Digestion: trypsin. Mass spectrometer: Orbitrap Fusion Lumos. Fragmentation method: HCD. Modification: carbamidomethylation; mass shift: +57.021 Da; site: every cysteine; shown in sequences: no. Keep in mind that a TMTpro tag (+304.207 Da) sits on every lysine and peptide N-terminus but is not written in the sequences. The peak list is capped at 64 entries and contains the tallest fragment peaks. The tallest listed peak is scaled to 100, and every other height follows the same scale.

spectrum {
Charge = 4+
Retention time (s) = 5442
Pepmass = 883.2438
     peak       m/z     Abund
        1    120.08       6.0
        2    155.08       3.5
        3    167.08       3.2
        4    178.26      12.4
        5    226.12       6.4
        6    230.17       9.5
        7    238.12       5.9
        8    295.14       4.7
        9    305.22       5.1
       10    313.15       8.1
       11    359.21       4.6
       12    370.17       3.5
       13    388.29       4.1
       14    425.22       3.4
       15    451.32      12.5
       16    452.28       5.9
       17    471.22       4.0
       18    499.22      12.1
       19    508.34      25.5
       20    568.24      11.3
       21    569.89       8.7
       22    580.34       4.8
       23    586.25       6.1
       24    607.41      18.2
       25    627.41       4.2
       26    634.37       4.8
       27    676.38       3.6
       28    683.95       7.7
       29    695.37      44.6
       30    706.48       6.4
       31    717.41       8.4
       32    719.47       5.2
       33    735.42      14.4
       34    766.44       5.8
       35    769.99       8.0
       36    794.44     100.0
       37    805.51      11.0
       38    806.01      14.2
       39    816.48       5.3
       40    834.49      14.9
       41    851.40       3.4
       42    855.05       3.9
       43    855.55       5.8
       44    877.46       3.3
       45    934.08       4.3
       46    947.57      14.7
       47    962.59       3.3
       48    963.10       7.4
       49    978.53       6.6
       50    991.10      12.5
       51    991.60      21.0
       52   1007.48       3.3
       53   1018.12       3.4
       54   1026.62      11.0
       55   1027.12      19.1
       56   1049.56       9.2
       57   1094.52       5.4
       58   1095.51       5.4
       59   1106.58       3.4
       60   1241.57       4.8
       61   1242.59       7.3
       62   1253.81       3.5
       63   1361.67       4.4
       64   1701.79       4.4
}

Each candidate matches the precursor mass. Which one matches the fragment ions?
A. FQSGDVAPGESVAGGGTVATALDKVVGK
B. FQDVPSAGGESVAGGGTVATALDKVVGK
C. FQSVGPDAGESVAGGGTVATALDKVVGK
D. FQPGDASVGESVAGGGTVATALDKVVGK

B
A count of matched b and y ions gives 19 for A, 23 for B, 20 for C and 19 for D.

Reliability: good
Annotated peaks:
ion	m/z
b4	794.44
b3	695.37
y2	508.34
y15++ M+1	991.60
y16++ M+1	1027.12
y3	607.41
y10++ M+1	806.01
y15++	991.10
y1	451.32
int(PSAGGE)	499.22
y16++	1026.62
y10++	805.51
b7	1049.56
y5++	569.89
int(PSAG)	313.15
y9++	769.99
y7++	683.95
y14++ M+1	963.10
b6	978.53
y4	706.48
immonium F	120.08
b1	452.28
a4	766.44
y11++ M+1	855.55
y8++	719.47
intact tag	305.22
b2	580.34
b11-H2O	1361.67
y13++	934.08
y6++	627.41
y11++	855.05
int(PSAGG)	370.17
y6	1253.81
y16-NH3++	1018.12
b8	1106.58
y14++	962.59